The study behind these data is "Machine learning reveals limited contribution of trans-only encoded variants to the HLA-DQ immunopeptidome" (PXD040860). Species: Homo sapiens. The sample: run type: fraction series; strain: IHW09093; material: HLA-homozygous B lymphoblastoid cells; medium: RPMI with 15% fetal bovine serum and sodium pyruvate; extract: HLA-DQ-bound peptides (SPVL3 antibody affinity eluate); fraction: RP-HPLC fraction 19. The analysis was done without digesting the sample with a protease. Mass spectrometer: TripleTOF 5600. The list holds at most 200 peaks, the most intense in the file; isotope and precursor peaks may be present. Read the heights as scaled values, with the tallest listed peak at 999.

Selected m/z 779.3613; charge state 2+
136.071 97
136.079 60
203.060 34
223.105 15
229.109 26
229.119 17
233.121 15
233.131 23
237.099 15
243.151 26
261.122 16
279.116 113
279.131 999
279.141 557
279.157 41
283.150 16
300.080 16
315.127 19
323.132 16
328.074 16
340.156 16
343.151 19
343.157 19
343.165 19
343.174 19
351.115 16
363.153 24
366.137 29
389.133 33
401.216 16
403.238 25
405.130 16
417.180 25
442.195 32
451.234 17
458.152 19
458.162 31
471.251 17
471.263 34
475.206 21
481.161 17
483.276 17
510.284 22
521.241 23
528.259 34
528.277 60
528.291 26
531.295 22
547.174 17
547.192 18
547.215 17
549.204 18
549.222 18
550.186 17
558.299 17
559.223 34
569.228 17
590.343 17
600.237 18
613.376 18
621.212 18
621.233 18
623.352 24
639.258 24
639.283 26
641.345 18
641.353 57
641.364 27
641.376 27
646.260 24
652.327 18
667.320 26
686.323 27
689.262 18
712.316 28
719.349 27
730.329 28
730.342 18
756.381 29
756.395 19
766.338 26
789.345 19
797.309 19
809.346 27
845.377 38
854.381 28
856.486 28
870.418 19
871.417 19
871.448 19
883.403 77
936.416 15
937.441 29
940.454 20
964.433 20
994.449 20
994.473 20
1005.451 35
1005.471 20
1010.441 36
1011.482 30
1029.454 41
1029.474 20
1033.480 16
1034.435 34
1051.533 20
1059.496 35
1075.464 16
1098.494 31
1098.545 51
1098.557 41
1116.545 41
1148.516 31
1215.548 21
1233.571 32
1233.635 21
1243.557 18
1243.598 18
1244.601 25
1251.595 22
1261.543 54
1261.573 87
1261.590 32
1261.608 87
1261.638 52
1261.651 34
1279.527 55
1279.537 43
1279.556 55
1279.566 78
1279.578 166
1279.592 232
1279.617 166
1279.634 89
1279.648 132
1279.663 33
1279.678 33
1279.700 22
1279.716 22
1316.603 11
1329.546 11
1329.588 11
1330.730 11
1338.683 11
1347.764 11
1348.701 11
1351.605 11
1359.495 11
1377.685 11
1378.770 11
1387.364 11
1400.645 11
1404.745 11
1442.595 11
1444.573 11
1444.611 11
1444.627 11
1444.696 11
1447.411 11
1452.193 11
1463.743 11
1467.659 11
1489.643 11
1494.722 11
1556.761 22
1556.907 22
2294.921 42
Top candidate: IDNKGIDSDASYPY 0.98
Modified residues: none | Elemental formula: C68H100N16O26 | Calculated mass: 1556.6995 Da | Precursor mass error: +5.5 ppm | Explained intensity: 27% | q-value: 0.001 | Protein: Cathepsin S (CTSS, P25774) | Location: 193-206 | Order not fixed by the main ion series: S8-A10, P13-Y14
Annotation:
- y2, 279.131
- b12, 1279.578
- b12-H2O, 1261.573
- b5, 528.277
- b11, 1116.545
- b4, 471.263
- int DSDA, 389.133
- y3, 442.195
- b11-H2O, 1098.494
- b10-H2O, 1011.482
- b7, 756.381
- b6, 641.364
- b6-H2O, 623.352
- b5-H2O, 510.284
- a12, 1251.595
- y11, 1215.548
- b10, 1029.474
- b9-H2O, 940.454
- b3, 343.165
- b2, 229.119
- y2-H2O, 261.122
- y13, 1444.627
- y12, 1329.588